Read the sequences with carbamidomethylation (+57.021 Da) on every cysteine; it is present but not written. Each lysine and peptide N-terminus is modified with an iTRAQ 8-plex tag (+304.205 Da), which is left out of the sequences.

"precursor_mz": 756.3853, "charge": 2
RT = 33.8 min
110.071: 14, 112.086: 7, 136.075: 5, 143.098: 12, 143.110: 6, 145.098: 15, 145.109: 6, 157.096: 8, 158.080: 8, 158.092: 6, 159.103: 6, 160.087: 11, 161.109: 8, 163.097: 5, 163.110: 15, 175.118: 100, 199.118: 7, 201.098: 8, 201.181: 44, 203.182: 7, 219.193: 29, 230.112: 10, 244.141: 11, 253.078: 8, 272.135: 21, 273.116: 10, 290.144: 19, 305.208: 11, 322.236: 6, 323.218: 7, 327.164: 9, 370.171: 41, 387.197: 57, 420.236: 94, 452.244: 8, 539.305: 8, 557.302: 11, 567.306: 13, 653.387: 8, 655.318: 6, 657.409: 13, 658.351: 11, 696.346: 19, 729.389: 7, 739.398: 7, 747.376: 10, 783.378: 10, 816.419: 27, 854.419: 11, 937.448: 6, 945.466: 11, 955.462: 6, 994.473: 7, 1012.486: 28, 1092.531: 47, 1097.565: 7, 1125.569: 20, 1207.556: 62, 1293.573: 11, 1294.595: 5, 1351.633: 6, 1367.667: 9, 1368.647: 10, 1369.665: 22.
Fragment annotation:
  112.086 R-NH3 immonium
  158.092 y1-NH3
  175.118 y1
  230.112 int(ATG)
  272.135 y2-H2O
  273.116 y2-NH3
  290.144 y2
  370.171 y3-NH3
  387.197 y3
  420.236 b1
  539.305 a2
  557.302 y5
  567.306 b2
  658.351 y6
  696.346 b3
  729.389 y7
  747.376 precursor-H2O^2
  783.378 b4
  816.419 y8
  854.419 b5
  937.448 b6-H2O
  945.466 y9
  955.462 b6
  994.473 b7-H2O
  1012.486 b7
  1092.531 y10
  1125.569 b8
Candidates, best first:
1. DFESATGIPN(+0.98)R, confident
Modified residues: deamidation on N10; Precursor mass error: -0.7 ppm; Matched intensity: 58%; Cleavages seen: 10 of 10; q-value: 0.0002; Observed mass: 1510.756 Da; Residues whose order the peaks leave open: none

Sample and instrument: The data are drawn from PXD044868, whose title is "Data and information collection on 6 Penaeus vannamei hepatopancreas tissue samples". The specimen is from Penaeus vannamei. Recorded for this sample: material: hepatopancreas; treatment: white spot syndrome virus infection; time: 12 h post infection. The proteins had been digested by trypsin. Acquisition instrument: Q Exactive HF.